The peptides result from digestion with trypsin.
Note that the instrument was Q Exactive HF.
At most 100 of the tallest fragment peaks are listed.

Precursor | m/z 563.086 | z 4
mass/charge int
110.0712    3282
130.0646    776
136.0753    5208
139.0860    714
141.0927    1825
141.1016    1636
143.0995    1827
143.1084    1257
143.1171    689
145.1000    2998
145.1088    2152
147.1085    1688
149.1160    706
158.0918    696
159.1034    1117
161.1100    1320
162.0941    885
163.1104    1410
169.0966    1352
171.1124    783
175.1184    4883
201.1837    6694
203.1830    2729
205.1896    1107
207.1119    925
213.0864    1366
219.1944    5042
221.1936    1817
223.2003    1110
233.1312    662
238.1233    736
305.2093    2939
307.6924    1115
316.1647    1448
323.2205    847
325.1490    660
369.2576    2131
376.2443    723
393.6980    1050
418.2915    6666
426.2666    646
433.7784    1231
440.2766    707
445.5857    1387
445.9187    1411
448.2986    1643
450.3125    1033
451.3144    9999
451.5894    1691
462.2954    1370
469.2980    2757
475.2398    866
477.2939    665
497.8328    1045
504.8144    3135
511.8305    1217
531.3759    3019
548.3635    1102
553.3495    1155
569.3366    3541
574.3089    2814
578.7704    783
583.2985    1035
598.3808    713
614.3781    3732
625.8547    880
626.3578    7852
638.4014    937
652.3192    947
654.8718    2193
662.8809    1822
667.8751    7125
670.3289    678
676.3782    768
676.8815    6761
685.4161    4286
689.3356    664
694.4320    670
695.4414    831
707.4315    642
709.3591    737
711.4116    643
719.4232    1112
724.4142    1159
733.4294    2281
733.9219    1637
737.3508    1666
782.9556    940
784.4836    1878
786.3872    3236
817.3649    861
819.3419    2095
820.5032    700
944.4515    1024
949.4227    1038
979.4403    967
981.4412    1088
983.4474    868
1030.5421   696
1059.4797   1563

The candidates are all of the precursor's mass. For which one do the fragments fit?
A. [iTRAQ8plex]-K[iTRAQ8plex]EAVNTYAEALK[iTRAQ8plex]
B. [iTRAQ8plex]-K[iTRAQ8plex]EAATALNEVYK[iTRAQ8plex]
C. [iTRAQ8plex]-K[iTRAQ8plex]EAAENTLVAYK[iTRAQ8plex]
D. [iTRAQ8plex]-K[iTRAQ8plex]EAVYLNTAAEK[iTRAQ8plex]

The answer is [iTRAQ8plex]-K[iTRAQ8plex]EAAENTLVAYK[iTRAQ8plex], option C. Matched b and y ions: 4 for A, 7 for B, 14 for C and 4 for D.

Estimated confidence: very high
Ions assigned: 451.3144 -> y1, 626.3578 -> b6++, 667.8751 -> b7-H2O++, 676.8815 -> b7++, 136.0753 -> imm(Y), 685.4161 -> y3, 614.3781 -> y2, 569.3366 -> b5++, 504.8144 -> b4++, 305.2093 -> tag ion, 469.2980 -> b3++, 733.4294 -> b8++, 369.2576 -> b1++, 784.4836 -> y4, 433.7784 -> b2++, 724.4142 -> b8-H2O++, 307.6924 -> y2++, 782.9556 -> b9++